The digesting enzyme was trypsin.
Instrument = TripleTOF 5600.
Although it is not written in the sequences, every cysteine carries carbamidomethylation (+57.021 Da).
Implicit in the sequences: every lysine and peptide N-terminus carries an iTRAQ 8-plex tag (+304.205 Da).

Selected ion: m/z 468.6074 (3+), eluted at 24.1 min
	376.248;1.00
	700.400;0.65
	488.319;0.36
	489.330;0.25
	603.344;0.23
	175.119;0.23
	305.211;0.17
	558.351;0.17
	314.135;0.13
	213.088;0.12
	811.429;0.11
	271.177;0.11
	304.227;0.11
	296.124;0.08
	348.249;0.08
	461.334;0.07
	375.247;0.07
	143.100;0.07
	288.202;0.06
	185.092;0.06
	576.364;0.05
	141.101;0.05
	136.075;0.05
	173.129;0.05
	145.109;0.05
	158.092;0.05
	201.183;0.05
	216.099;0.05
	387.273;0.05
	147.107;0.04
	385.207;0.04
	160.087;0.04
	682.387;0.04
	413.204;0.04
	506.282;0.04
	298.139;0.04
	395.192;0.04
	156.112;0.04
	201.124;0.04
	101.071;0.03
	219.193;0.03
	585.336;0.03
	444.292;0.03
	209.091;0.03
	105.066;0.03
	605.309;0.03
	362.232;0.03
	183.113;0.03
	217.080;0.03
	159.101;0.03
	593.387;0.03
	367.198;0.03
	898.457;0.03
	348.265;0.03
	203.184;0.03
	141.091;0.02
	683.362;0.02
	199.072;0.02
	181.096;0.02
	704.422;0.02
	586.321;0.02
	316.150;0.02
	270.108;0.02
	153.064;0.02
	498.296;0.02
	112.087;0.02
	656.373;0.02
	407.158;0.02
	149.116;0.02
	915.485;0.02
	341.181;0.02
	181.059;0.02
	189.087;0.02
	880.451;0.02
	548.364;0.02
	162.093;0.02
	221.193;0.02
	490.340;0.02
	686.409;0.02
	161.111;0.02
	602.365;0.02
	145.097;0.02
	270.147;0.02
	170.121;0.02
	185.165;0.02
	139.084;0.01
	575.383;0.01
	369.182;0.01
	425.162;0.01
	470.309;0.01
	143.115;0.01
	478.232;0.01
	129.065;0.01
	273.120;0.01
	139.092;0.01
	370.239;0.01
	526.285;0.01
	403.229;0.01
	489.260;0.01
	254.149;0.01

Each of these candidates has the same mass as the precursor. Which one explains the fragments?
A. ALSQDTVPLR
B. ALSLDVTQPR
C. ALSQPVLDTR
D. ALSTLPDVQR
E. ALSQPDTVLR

Answer: E (ALSQPDTVLR). Tally of matched b and y ions: 8 for A, 5 for B, 8 for C, 5 for D and 11 for E.

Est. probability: 99%
Fragment annotation:
  101.071 Q immonium
  112.087 R-NH3 immonium
  158.092 y1-NH3
  173.129 LS-CO internal
  175.119 y1
  183.113 LS-H2O internal
  185.092 PD-CO internal
  189.087 DT-CO internal
  199.072 DT-H2O internal
  201.124 LS internal
  213.088 PD internal
  216.099 SQ internal
  217.080 DT internal
  271.177 y2-NH3
  288.202 y2
  296.124 PDT-H2O internal
  298.139 DTV-H2O internal
  305.211 tag ion
  314.135 PDT internal
  316.150 DTV internal
  348.249 a1
  370.239 y3-NH3
  376.248 b1
  387.273 y3
  413.204 PDTV internal
  461.334 a2
  470.309 y4-H2O
  488.319 y4
  489.330 b2
  506.282 y9-NH3++
  526.285 PDTVL internal
  548.364 a3
  558.351 b3-H2O
  576.364 b3
  585.336 y5-H2O
  586.321 y5-NH3
  603.344 y5
  682.387 y6-H2O
  683.362 y6-NH3
  686.409 b4-H2O
  700.400 y6
  704.422 b4
  811.429 y7-NH3
  898.457 y8-NH3
  915.485 y8